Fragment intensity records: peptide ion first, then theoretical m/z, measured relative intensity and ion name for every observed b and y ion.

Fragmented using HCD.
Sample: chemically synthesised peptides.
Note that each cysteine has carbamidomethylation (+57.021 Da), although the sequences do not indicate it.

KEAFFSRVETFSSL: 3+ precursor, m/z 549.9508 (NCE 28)
132.102:86 [y1+]
219.134:83 [y2+]
258.145:3 [b2+]
306.166:7 [y3+]
329.182:2 [b3+]
476.250:3 [b4+]
483.264:3 [b8++]
547.785:17 [b9++]
598.309:56 [b10++]
623.319:2 [b5+]
671.843:67 [b11++]
715.359:100 [b12++]
758.875:86 [b13++]
965.520:2 [b8+]
1172.595:3 [y10+]

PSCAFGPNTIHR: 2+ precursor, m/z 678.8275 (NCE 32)
175.119:20 [y1+]
185.092:14 [b2+]
312.178:11 [y2+]
345.123:27 [b3+]
397.717:3 [y7++]
416.160:23 [b4+]
425.262:8 [y3+]
506.770:3 [y9++]
526.310:3 [y4+]
563.228:3 [b5+]
586.785:9 [y10++]
630.301:11 [y11++]
737.405:39 [y6+]
794.427:100 [y7+]
941.495:80 [y8+]
1012.532:42 [y9+]
1172.563:29 [y10+]
1182.536:4 [b11+]
1259.595:28 [y11+]

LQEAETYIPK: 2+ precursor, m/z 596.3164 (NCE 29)
147.113:20 [y1+]
242.150:92 [b2+]
244.166:58 [y2+]
357.250:6 [y3+]
371.193:16 [b3+]
539.774:17 [y9++]
571.272:14 [b5+]
621.361:9 [y5+]
750.403:19 [y6+]
821.440:38 [y7+]
950.483:100 [y8+]

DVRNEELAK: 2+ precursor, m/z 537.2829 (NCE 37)
147.113:48 [y1+]
215.103:4 [b2+]
218.150:36 [y2+]
243.127:1 [b4++]
307.648:3 [b5++]
331.234:9 [y3+]
371.204:5 [b3+]
372.170:6 [b6++]
428.712:1 [b7++]
430.235:1 [y7++]
460.277:2 [y4+]
464.230:1 [b8++]
479.769:33 [y8++]
485.247:3 [b4+]
589.319:1 [y5+]
614.289:22 [b5+]
703.362:3 [y6+]
743.332:100 [b6+]
856.416:41 [b7+]
859.463:1 [y7+]
927.453:24 [b8+]

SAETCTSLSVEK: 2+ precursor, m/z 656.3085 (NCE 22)
147.113:15 [y1+]
159.076:49 [b2+]
276.155:29 [y2+]
288.119:46 [b3+]
375.224:14 [y3+]
389.167:31 [b4+]
462.256:37 [y4+]
512.753:22 [y9++]
549.197:14 [b5+]
575.340:15 [y5+]
577.274:55 [y10++]
612.792:6 [y11++]
650.245:10 [b6+]
662.372:48 [y6+]
763.420:66 [y7+]
850.361:10 [b8+]
923.450:83 [y8+]
937.393:3 [b9+]
1024.498:100 [y9+]
1036.462:3 [b10+]
1153.541:32 [y10+]
1165.504:9 [b11+]